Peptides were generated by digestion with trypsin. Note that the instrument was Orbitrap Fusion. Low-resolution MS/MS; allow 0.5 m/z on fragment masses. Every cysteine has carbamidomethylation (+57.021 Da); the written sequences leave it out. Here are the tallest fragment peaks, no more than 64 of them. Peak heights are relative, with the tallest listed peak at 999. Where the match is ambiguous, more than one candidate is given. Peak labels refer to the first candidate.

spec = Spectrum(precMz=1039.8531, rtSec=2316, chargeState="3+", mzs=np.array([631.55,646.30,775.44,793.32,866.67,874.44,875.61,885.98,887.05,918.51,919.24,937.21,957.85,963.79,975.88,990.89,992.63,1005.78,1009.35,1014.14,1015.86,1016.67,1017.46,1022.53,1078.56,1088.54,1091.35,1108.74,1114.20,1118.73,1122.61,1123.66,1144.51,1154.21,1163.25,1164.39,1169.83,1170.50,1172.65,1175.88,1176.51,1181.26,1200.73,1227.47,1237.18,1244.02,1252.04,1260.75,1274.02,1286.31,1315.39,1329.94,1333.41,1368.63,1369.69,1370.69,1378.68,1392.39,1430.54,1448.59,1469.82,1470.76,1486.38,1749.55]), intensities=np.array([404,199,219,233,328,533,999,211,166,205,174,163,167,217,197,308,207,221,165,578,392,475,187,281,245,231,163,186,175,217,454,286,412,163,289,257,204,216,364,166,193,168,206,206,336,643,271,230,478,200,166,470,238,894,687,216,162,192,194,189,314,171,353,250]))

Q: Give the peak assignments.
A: y6 at 646.30; y7 at 775.44; y8 at 874.44; y10 at 1016.67; y12 at 1200.73; y14 at 1368.63; y15 at 1469.82; b7 at 793.32; b13 at 1333.41; b14 at 1430.54; b17 at 1749.55; b17²⁺ at 875.61; b20²⁺ at 1015.86; b23²⁺ at 1122.61; b26²⁺ at 1286.31; b27²⁺ at 1329.94; b30²⁺ at 1486.38; y24-H2O²⁺ at 1154.21; b11-H2O at 1144.51; y24²⁺ or b24-H2O²⁺ at 1163.25; y25²⁺ or b25-H2O²⁺ at 1227.47; y14 iso1 at 1369.69; y15 iso1 at 1470.76

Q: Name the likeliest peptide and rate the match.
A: EGDEAYKPQSGGNPAFTPALAAAVEVSEALK (99%)

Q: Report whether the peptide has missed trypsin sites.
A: Zero.

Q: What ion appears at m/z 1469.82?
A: m/z 1469.82 is y15: the last 15 residues (TPALAAAVEVSEALK), charge 1+.

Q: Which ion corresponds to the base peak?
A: m/z 875.61 is labelled b17²⁺, which refers to the first 17 residues (EGDEAYKPQSGGNPAFT), charge 2+.

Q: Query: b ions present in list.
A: b7, b13, b14, b17, b20, b23, b26, b27 and b30.